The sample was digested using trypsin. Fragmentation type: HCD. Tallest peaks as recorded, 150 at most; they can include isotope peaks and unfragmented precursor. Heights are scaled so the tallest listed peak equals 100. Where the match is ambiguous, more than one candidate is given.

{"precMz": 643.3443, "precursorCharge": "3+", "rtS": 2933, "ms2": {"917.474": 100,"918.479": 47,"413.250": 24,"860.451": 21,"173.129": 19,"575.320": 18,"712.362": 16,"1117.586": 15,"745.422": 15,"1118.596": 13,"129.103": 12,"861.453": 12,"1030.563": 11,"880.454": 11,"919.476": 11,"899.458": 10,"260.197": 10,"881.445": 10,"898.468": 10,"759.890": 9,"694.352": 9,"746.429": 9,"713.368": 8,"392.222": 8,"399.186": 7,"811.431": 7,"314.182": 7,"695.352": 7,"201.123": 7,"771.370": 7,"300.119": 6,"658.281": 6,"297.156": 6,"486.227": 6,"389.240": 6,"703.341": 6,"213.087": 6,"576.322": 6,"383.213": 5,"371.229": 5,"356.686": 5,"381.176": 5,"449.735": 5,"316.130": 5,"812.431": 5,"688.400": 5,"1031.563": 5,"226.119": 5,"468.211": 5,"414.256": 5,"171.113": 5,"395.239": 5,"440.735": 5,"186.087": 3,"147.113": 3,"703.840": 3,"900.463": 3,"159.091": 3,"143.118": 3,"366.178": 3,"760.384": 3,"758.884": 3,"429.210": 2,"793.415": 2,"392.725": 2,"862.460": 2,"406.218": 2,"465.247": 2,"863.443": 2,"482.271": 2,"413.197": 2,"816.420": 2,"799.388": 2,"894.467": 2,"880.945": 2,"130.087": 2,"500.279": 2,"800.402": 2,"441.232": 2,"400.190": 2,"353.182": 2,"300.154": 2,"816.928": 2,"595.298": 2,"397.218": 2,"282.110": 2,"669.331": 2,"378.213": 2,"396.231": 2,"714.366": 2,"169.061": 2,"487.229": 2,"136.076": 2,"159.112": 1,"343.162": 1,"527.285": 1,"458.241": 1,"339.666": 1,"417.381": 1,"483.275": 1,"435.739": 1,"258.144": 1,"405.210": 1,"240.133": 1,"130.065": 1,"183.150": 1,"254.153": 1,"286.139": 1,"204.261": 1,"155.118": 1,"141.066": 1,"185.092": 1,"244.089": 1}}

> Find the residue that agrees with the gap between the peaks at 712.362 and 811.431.
The spacing of 99.069 matches valine (V), whose residue mass is 99.068.

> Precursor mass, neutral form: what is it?
1927.011 Da = 3 × (m/z − 1.00728).

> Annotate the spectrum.
* 129.103 = y1-H2O
* 130.087 = y1-NH3
* 143.118 = int(LG-CO)
* 147.113 = y1
* 159.091 = imm(W)
* 169.061 = b2-NH3
* 171.113 = int(LG)
* 173.129 = int(SL-CO)
* 185.092 = int(PD-CO)
* 186.087 = b2
* 201.123 = int(SL)
* 213.087 = int(PD)
* 240.133 = int(SLG-H2O)
* 258.144 = int(SLG)
* 260.197 = y2
* 282.110 = int(PDS-H2O)
* 286.139 = int(LGN(deam))
* 297.156 = b3-NH3
* 300.119 = int(PDS)
* 314.182 = b3
* 316.130 = int(WE)
* 343.162 = int(LGN(deam)G)
* 356.686 = b7^2
* 371.229 = y3-H2O
* 389.240 = y3
* 395.239 = b4-H2O
* 397.218 = b8-H2O^2
* 399.186 = int(VPDS)
* 400.190 = int(VPDS) M+1
* 406.218 = b8^2
* 413.250 = b4
* 414.256 = b4 M+1
* 429.210 = int(IWE)
* 440.735 = b9-H2O^2
* 441.232 = b9-H2O^2 M+1
* 449.735 = b9^2
* 575.320 = y4
* 576.322 = y4 M+1
* 688.400 = y5
* 694.352 = b7-H2O
* 695.352 = b7-H2O M+1
* 712.362 = b7
* 713.368 = b7 M+1
* 714.366 = b7 M+2
* 745.422 = y6
* 746.429 = y6 M+1
* 793.415 = b8-H2O
* 811.431 = b8
* 812.431 = b8 M+1
* 860.451 = y7
* 861.453 = y7 M+1
* 862.460 = y7 M+2
* 880.454 = b9-H2O
* 898.468 = b9
* 899.458 = y8-H2O
* 900.463 = y8-H2O M+1
* 917.474 = y8
* 918.479 = y8 M+1
* 919.476 = y8 M+2
* 1030.563 = y9
* 1031.563 = y9 M+1
* 1117.586 = y10
* 1118.596 = y10 M+1

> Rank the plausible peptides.
ANKVPDSVSLGN(deam)GIWELK (0.99)

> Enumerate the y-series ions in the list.
y1, y2, y3, y4, y5, y6, y7, y8, y9 and y10.

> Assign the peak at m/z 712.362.
The identity of the m/z 712.362 peak is b7: the first 7 residues (ANKVPDS), charge 1+.